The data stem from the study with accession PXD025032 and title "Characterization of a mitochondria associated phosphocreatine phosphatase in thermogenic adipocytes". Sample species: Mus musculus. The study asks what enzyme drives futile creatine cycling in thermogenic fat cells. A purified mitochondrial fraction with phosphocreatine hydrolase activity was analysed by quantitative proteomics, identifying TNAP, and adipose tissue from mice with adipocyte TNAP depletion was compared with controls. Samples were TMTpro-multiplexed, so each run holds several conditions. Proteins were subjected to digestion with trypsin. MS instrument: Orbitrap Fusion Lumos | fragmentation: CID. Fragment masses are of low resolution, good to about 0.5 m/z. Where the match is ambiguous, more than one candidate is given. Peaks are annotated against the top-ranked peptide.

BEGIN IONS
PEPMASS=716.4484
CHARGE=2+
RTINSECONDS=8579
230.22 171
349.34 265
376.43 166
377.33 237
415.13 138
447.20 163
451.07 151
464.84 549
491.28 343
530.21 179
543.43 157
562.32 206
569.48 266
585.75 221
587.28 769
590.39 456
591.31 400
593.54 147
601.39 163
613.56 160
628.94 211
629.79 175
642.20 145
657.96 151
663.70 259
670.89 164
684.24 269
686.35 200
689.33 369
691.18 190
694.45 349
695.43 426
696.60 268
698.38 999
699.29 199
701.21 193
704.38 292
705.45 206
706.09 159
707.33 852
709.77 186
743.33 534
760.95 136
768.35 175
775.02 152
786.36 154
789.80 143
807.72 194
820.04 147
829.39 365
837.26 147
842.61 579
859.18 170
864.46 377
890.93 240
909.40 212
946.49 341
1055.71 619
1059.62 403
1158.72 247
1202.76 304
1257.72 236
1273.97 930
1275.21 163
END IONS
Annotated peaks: [(686.35, "y6"), (743.33, "y7 +G"), (842.61, "y8 +V"), (1055.71, "y11 +GGV"), (377.33, "b1 +(+229.16)-F"), (491.28, "b3 +GG"), (590.39, "b4 +V"), (689.33, "b5 +V"), (946.49, "b8 +GTV"), (1059.62, "b9 +L"), (1158.72, "b10 +V"), (1257.72, "b11 +V"), (829.39, "b7-H2O"), (349.34, "a1"), (562.32, "a4"), (707.33, "prec-H2O 2+")]
Candidate: (+229.16)-FGGVVGTVLVVR
Confidence: 0.99
Modifications: a TMT 6/10/11-plex tag on the N-terminus
Explained intensity: 34%
Backbone bonds with an ion: 9 of 11
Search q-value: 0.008
Measured neutral mass: 1430.882 Da
Order not fixed by the main ion series: T7-V8